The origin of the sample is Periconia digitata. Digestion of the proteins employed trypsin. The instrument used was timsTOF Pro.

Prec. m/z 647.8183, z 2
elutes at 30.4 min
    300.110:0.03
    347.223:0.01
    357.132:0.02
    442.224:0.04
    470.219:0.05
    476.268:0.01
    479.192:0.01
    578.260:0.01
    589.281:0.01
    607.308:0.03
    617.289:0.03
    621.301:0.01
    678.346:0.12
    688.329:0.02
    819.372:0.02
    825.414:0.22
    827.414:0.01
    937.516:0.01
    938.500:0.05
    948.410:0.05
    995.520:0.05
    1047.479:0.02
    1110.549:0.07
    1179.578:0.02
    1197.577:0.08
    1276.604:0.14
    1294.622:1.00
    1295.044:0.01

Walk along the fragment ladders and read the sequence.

Precursor m/z 647.8183, charge 2+, neutral mass 1293.622 Da.

y fragments, read from the C-terminus, starting with one water and one proton (19.018):
y? 347.223: +328.205 = residues left unassigned
y? 476.268: +129.045 = E
y? 607.308: +131.040 = M
y? 678.346: +71.038 = A
y? 825.414: +147.068 = F
y? 938.500: +113.086 = L/I
y? 995.520: +57.020 = G
y? 1110.549: +115.029 = D
y? 1197.577: +87.028 = S
Remaining mass between the last y ion and MH+: 97.05 = P

b-ion ladder, read starting at the N-terminus, from a single proton (1.007):
b? 470.219: +469.212 = residues left unassigned
b? 617.289: +147.070 = F
b? 688.329: +71.040 = A
b? 819.372: +131.043 = M
b? 948.410: +129.038 = E
b? 1047.479: +99.069 = V
What remains between the final b ion and the whole peptide (MH+, less water)? 229.14 = a gap that could be K + T

The steps fix PSDGLFAMEV(229.14 Da), where a mass stands for residues that they leave open. Each L may be isoleucine.

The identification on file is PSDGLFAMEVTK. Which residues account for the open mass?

229.14 = TK (calculated 229.143)
Peptide mass: 1293.627 Da (calculated).

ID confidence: 0.99
Fragment ions: y3 at 347.223, b5 at 470.219, y4 at 476.268, FAME internal at 479.192, y5 at 607.308, b6 at 617.289, y6 at 678.346, b7 at 688.329, b8 at 819.372, y7 at 825.414, y8 at 938.500, b9 at 948.410, y9 at 995.520, b10 at 1047.479, y10 at 1110.549, y11-H2O at 1179.578, y11 at 1197.577, precursor at 1294.622